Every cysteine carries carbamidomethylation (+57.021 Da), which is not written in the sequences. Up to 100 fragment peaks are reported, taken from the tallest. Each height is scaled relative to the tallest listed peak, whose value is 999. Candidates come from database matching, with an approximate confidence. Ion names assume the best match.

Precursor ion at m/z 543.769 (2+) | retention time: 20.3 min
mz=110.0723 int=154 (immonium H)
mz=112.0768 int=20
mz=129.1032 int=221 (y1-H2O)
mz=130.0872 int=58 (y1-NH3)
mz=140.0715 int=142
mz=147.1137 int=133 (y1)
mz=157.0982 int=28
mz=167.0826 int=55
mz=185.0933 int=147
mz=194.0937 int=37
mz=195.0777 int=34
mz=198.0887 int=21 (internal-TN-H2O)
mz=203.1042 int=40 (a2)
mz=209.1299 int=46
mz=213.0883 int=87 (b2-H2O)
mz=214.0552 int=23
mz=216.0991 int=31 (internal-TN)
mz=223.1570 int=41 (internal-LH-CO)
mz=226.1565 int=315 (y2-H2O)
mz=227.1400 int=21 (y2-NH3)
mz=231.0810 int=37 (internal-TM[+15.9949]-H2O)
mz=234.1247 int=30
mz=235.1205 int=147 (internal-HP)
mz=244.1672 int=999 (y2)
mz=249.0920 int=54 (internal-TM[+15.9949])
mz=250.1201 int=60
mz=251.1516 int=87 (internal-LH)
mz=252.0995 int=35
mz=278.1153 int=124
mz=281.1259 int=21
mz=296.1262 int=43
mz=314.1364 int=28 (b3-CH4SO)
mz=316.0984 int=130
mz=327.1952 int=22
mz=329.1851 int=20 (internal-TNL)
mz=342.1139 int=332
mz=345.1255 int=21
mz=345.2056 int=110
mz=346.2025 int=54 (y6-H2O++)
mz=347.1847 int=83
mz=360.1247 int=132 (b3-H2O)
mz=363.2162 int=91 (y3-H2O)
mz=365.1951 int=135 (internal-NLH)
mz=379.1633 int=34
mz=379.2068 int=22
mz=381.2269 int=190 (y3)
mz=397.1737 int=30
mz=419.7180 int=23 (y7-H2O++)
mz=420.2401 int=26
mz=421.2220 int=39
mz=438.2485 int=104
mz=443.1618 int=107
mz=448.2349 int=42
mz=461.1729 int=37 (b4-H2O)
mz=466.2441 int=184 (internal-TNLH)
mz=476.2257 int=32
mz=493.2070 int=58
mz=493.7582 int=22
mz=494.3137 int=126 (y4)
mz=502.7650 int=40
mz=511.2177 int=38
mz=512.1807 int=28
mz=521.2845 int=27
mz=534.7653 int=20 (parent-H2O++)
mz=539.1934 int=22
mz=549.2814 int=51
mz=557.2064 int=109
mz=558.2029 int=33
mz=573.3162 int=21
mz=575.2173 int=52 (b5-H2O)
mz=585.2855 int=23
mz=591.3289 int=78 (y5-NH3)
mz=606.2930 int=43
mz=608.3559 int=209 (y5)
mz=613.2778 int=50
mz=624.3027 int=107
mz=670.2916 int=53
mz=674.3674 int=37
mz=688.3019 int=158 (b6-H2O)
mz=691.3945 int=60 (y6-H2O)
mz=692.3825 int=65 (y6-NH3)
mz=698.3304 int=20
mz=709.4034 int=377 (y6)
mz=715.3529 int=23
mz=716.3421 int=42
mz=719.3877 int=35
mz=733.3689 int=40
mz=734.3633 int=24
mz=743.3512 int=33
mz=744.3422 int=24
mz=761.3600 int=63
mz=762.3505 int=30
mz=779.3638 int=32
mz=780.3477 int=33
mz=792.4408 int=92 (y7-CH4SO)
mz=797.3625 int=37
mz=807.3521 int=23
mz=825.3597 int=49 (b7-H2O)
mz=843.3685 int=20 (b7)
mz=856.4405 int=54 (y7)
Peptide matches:
#1 ETM[+15.9949]TNLHPK: 99%
Calculated monoisotopic mass: 1085.5175 Da | Intensity explained: 59% | Residues the ladder does not order: E1-T2

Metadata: The sample was prepared from Homo sapiens. Cleavage enzyme: trypsin. Fragmentation: HCD.